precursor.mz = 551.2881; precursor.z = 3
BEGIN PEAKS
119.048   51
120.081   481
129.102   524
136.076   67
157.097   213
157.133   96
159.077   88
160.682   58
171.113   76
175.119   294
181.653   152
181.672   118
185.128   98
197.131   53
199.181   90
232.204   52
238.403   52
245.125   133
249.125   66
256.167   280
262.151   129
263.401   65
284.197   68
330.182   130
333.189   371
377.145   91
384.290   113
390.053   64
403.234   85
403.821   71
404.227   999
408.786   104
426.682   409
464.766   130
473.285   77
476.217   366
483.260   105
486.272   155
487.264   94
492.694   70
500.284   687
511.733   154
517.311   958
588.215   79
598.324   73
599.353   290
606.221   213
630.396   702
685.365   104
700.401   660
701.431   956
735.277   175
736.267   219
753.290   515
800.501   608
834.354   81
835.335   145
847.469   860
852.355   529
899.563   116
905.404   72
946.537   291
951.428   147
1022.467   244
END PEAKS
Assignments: 175.119: y1, 262.151: y2, 333.189: y3, 404.227: y4, 517.311: y5, 630.396: y6, 701.431: y7, 800.501: y8, 899.563: y9, 606.221: b6, 753.290: b7, 852.355: b8, 951.428: b9, 1022.467: b10, 245.125: y2-17, 500.284: y5-17, 588.215: b6-18, 735.277: b7-18, 736.267: b7-17, 834.354: b8-18, 835.335: b8-17, 157.133: int AL-28, 159.077: int AS, 171.113: int VA, 185.128: int AL, 256.167: int LAA, 284.197: int VAL, 120.081: F immonium
Assignment: M(ox)GSNAEFVVALLAASR [very high, 99%]
Chemical formula: C71H118N20O23S; Monoisotopic mass: 1650.8399 Da; Mass error: +1.5 ppm; Bonds covered: 10 of 15; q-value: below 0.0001; Source protein: Probable fatty-acid-CoA ligase FadD7 (Fatty-acid-CoA synthetase) (Fatty-acid-CoA synthase) (fadD7, O07169); Protein positions: 66-81; Protein's organism: Mycobacterium tuberculosis; Neutral mass: 1650.842 Da; Order not fixed by the main ion series: M1-E6

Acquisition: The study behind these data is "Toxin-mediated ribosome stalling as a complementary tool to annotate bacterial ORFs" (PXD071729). Sample species: Mycobacterium tuberculosis H37Rv. Proteolysis was carried out with trypsin. Mass spectrometer used: Orbitrap Eclipse.